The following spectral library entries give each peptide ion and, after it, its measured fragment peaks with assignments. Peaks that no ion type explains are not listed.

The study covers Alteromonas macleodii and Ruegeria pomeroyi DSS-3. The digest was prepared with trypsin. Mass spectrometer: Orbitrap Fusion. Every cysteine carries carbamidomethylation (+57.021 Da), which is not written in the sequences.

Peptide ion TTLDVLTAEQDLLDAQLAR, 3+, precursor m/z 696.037
175.119 <50%> [y1+],
185.092 <10%> [b2-H2O+],
203.103 <16%> [b2+],
246.156 <21%> [y2+],
300.156 <10%> [int(LDA)],
359.239 <12%> [y3+],
431.214 <18%> [b4+],
487.299 <16%> [y4+],
512.269 <14%> [b5-H2O+],
530.283 <11%> [b5+],
558.337 <56%> [y5+],
673.362 <100%> [y6+],
786.447 <71%> [y7+],
899.538 <19%> [y8+],
1014.562 <24%> [y9+],
1142.620 <10%> [y10+]
Estimated confidence: 99%

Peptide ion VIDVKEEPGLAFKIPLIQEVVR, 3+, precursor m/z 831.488
175.119 <17%> [y1+],
183.149 <7%> [int(IP-CO)],
185.128 <8%> [int(LA)],
185.165 <21%> [a2+],
199.180 <8%> [int(LI-CO)],
211.144 <7%> [int(IP)],
213.159 <13%> [b2+],
227.102 <4%> [int(EP)],
227.175 <3%> [int(LI)],
242.150 <8%> [int(IQ)],
258.108 <8%> [int(QE)],
276.171 <8%> [int(FK)],
328.186 <23%> [b3+],
339.202 <6%> [int(PGLA)],
343.198 <4%> [int(DVK)],
371.191 <15%> [int(IQE)],
477.293 <9%> [y8++],
630.351 <4%> [y5+],
813.435 <7%> [b7+],
840.510 <4%> [y15++],
953.578 <100%> [y8+],
967.502 <4%> [b9+],
1033.603 <8%> [y18++],
1066.665 <19%> [y9+],
1080.586 <10%> [b10+],
1151.625 <4%> [b11+],
1194.766 <3%> [y10+],
1298.696 <9%> [b12+]
Estimated confidence: 99%

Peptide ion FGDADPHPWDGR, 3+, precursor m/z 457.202
158.093 <4%> [y1-NH3+],
175.119 <17%> [y1+],
177.102 <9%> [a2+],
205.097 <8%> [b2+],
232.140 <43%> [y2+],
244.093 <11%> [int(GDA)],
315.653 <6%> [y5++],
320.124 <11%> [b3+],
347.168 <4%> [y3+],
359.119 <5%> [int(GDAD)],
375.176 <4%> [y6-H2O++],
384.183 <8%> [y6++],
391.161 <10%> [b4+],
399.166 <5%> [int(PWD)],
432.709 <14%> [y7++],
533.246 <6%> [y4+],
613.273 <5%> [y5-NH3+],
630.299 <100%> [y5+],
767.359 <4%> [y6+],
864.411 <9%> [y7+]
Estimated confidence: 99%

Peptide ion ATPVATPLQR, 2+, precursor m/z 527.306
158.092 <2%> [y1-NH3+],
169.133 <73%> [int(PV-CO)],
171.112 <3%> [int(VA)],
173.092 <9%> [b2+],
175.119 <26%> [y1+],
197.128 <32%> [int(PV)],
199.107 <4%> [int(TP)],
252.133 <5%> [b3-H2O+],
268.165 <13%> [int(PVA)],
339.202 <3%> [int(PLQ)],
351.203 <3%> [b4-H2O+],
369.212 <8%> [b4+],
432.259 <5%> [y8-H2O++],
441.264 <22%> [y8++],
496.283 <5%> [y4-NH3+],
513.313 <34%> [y4+],
614.362 <23%> [y5+],
667.391 <8%> [y6-H2O+],
685.398 <100%> [y6+],
766.462 <2%> [y7-H2O+],
784.466 <28%> [y7+],
881.519 <26%> [y8+]
Estimated confidence: 99%

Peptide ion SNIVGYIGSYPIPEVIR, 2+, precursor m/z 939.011
174.087 <3%> [a2+],
175.119 <12%> [y1+],
185.055 <5%> [b2-NH3+],
185.165 <4%> [int(IV-CO)],
200.139 <3%> [int(NI-CO)],
202.082 <87%> [b2+],
213.159 <4%> [int(IV)],
227.102 <6%> [int(PE)],
228.134 <4%> [int(NI)],
287.171 <11%> [a3+],
288.202 <5%> [y2+],
297.155 <3%> [b3-H2O+],
315.166 <57%> [b3+],
320.160 <9%> [int(VGY)],
326.170 <8%> [int(PEV)],
387.271 <9%> [y3+],
397.208 <3%> [b4-NH3+],
414.235 <7%> [b4+],
439.256 <3%> [int(IPEV)],
453.243 <5%> [b5-H2O+],
454.230 <7%> [b5-NH3+],
471.256 <9%> [b5+],
596.342 <10%> [y5-NH3+],
606.326 <5%> [a6+],
613.366 <37%> [y5+],
616.307 <4%> [b6-H2O+],
617.293 <12%> [b6-NH3+],
634.318 <14%> [b6+],
730.378 <4%> [b7-NH3+],
747.403 <4%> [b7+],
806.479 <3%> [y7-NH3+],
823.502 <66%> [y7+],
986.566 <20%> [y8+],
1073.597 <21%> [y9+],
1112.612 <3%> [y10-H2O+],
1113.610 <3%> [y10-H2O+ isotope],
1130.619 <100%> [y10+],
1243.703 <45%> [y11+],
1406.767 <14%> [y12+],
1407.768 <15%> [y12+ isotope],
1463.788 <54%> [y13+],
1464.789 <59%> [y13+ isotope],
1562.856 <13%> [y14+],
1563.858 <17%> [y14+ isotope]
Estimated confidence: 99%

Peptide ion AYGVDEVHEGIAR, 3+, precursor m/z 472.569
158.092 <15%> [y1-NH3+],
175.119 <47%> [y1+],
207.113 <100%> [a2+],
235.107 <16%> [b2+],
246.156 <9%> [y2+],
272.124 <20%> [int(GVD)],
292.129 <7%> [b3+],
341.685 <34%> [y6++],
344.144 <7%> [int(VDE)],
391.219 <9%> [y7++],
401.164 <14%> [int(GVDE)],
416.260 <38%> [y4+],
446.737 <8%> [y8-H2O++],
513.254 <20%> [y9++],
545.304 <44%> [y5+],
591.298 <25%> [y11++],
682.363 <74%> [y6+],
781.432 <22%> [y7+],
910.473 <10%> [y8+],
1025.501 <24%> [y9+]
Estimated confidence: 99%